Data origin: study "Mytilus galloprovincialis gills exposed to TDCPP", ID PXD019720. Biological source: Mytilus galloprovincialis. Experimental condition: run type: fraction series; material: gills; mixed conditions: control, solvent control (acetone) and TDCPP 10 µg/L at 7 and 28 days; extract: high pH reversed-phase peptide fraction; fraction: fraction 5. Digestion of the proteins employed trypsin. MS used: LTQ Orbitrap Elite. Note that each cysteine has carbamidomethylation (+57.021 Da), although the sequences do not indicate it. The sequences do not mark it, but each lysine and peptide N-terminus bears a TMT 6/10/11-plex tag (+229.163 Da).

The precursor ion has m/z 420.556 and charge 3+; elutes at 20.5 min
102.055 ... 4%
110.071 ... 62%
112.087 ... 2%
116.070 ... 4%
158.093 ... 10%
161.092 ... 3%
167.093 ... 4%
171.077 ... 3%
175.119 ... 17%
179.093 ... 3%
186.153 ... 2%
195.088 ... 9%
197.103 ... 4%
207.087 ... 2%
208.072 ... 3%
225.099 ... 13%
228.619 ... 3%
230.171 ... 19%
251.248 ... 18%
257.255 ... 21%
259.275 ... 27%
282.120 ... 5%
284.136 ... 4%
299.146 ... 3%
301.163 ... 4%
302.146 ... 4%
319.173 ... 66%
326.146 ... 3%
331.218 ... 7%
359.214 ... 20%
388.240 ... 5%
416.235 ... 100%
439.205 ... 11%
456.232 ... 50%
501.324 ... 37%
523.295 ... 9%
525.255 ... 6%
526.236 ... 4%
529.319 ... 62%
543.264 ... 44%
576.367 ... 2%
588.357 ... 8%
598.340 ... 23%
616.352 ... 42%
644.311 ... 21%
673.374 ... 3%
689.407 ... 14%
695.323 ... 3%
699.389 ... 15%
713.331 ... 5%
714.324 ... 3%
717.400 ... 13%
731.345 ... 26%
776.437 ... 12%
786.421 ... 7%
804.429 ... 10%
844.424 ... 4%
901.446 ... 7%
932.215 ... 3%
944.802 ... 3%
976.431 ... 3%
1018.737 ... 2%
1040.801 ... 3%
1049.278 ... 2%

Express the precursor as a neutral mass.
1258.646 Da, calculated as (m/z − 1.00728) × 3.

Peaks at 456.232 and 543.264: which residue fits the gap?
Gap: 87.032 | Match: serine (S) | Residue mass: 87.032

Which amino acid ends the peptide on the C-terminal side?
Arginine, symbol R.

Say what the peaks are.
b2 at 416.235; y3 at 319.173; immonium H at 110.071; b3 at 529.319; y4 at 456.232; y5 at 543.264; b4 at 616.352; a3 at 501.324; y7 at 731.345; b4-H2O at 598.340; y6 at 644.311; b1 at 359.214; tag ion at 230.171; y1 at 175.119; b5-H2O at 699.389; a5 at 689.407; SH internal at 225.099; b5 at 717.400; a6 at 776.437; y4-NH3 at 439.205; b6 at 804.429; y1-NH3 at 158.093; HG internal at 195.088; a4 at 588.357; y9 at 901.446; b6-H2O at 786.421; a1 at 331.218; y5-H2O at 525.255; SHG internal at 282.120; a2 at 388.240; y7-H2O at 713.331; y3-NH3 at 302.146; HG-CO internal at 167.093; y3-H2O at 301.163; y5-NH3 at 526.236; y8 at 844.424; SH-CO internal at 197.103; immonium E at 102.055; y4 2+ at 228.619; TSH internal at 326.146; immonium R-NH3 at 112.087; SH-H2O internal at 207.087

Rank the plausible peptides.
EGLSTSHGSR (prob. 0.99)